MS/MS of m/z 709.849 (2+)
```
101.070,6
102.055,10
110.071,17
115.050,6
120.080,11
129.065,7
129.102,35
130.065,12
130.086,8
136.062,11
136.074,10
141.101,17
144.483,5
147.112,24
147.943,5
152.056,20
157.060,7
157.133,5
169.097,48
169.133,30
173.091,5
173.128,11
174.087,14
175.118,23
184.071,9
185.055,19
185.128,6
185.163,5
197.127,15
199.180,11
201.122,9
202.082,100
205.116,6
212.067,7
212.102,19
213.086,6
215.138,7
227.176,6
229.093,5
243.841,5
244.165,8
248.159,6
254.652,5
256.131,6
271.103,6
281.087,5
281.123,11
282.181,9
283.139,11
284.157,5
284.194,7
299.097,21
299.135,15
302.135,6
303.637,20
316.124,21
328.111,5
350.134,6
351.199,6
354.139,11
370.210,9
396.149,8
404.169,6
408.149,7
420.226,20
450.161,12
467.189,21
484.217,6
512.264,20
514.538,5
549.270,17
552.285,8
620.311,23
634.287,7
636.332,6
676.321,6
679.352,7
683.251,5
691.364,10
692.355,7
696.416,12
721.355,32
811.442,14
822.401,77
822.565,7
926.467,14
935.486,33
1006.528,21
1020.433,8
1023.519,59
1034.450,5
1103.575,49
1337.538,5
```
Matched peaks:
| m/z | ion |
|---|---|
| 147.112 | y1 |
| 420.226 | y3 |
| 549.270 | y4 |
| 620.311 | y5 |
| 721.355 | y6 |
| 822.401 | y7 |
| 935.486 | y8 |
| 1006.528 | y9 |
| 1103.575 | y10 |
| 552.285 | y10^2 |
| 202.082 | b2 |
| 316.124 | b3 |
| 484.217 | b5 |
| 129.102 | y1-18 |
| 130.086 | y1-17 |
| 184.071 | b2-18 |
| 185.055 | b2-17 |
| 299.097 | b3-17 |
| 396.149 | b4-17 |
| 467.189 | b5-17 |
| 174.087 | a2 |
| 141.101 | int PA-28 |
| 157.133 | int AI-28 |
| 169.097 | int PA |
| 173.091 | int TA |
| 185.128 | int AI |
| 197.127 | int IT-18 |
| 212.102 | int NP |
| 215.138 | int IT |
| 229.093 | int NN |
| 282.181 | int PAI |
| 283.139 | int NPA |
| 302.135 | int TAE |
| 102.055 | imm(E) |
Best hit: SNNPAITTAEC(cam)LK [high]
PTMs: carbamidomethylation on C11; Calculated monoisotopic mass: 1417.6871 Da; Matched intensity: 55%; Cleavages seen: 10 of 12; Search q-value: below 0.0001; Protein: Paraneoplastic antigen Ma1 (PNMA1, Q8ND90); Measured neutral mass: 1417.683 Da; Order taken from the database: S1-N2, C11-L12

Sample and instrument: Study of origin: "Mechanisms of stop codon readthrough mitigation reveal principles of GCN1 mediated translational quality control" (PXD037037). Species listed for the study: Caenorhabditis elegans and Homo sapiens. The proteins were cleaved with trypsin. Precursors were fragmented using HCD; instrument: Q Exactive HF.